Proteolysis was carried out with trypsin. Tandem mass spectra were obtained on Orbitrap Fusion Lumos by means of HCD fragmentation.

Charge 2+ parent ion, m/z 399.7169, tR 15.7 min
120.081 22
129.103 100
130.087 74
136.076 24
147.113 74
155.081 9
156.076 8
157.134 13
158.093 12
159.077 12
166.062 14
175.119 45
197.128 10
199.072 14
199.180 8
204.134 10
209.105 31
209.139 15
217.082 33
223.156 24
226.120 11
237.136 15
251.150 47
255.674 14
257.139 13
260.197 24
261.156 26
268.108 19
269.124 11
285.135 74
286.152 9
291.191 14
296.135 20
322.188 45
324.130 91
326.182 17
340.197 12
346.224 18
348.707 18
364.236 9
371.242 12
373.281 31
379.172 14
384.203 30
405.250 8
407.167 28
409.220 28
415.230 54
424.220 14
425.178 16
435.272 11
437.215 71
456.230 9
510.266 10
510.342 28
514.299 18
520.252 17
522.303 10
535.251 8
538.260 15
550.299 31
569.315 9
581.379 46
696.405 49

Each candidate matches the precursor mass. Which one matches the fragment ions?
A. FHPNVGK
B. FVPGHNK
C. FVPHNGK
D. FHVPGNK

D fits best.

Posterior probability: 99%
Annotated peaks:
- 129.10: y1-H2O
- 147.11: y1
- 130.09: y1-NH3
- 285.14: b2
- 415.23: y4
- 384.20: b3
- 261.16: y2
- 120.08: immonium F
- 514.30: y5
- 326.18: y6^2
- 257.14: a2
- 269.12: int(PGN)